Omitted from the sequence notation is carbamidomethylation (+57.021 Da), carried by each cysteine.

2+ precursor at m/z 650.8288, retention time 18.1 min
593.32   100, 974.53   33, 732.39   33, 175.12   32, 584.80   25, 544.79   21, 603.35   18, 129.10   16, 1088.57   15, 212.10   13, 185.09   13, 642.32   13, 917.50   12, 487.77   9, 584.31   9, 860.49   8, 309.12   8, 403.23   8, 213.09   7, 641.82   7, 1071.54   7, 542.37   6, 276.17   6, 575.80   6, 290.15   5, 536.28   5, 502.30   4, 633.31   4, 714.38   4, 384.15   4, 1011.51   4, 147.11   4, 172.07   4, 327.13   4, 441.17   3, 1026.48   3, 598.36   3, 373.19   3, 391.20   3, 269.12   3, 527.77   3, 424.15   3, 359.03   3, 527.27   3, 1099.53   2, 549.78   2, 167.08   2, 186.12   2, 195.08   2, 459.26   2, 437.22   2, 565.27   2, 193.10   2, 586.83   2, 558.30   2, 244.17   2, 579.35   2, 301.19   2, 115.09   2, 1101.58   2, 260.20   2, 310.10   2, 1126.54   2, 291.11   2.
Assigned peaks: y1 (175.12), y2 (290.15), y3 (403.23), y4 (502.30), y5 (603.35), y6 (732.39), y7 (860.49), y8 (917.50), y8++ (459.26), y9 (974.53), y9++ (487.77), y10 (1088.57), y10++ (544.79), y11++ (593.32), b2 (213.09), b3 (327.13), b4 (384.15), b5 (441.17), b10 (1011.51), b11 (1126.54), y6-H2O (714.38), y10-NH3 (1071.54), y10-NH3++ (536.28), y11-H2O++ (584.31), y11-NH3++ (584.80), b2-H2O (195.08), b3-H2O (309.12), b3-NH3 (310.10), b5-NH3 (424.15), a2 (185.09), prec-H2O++ (641.82), prec-NH3++ (642.32), int(NG) (172.07), int(GK) (186.12), int(PN) (212.10), int(PNG) (269.12)
Putative peptide: DPNGGKETVIDR (99%)
Modified residues: none; Mass error: +0.9 ppm; Intensity explained: 83%; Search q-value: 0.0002; Protein match: Fatty acid-binding protein, muscle (GEV33_010106, A0A8J6HDJ3); Observed mass: 1299.643 Da; Residues whose order the peaks leave open: none

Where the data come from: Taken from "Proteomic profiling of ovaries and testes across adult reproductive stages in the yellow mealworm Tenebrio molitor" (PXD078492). In terms of species, the sample is from Tenebrio molitor. Peptides were generated by digestion with trypsin. Instrument and fragmentation method: Q Exactive HF, HCD.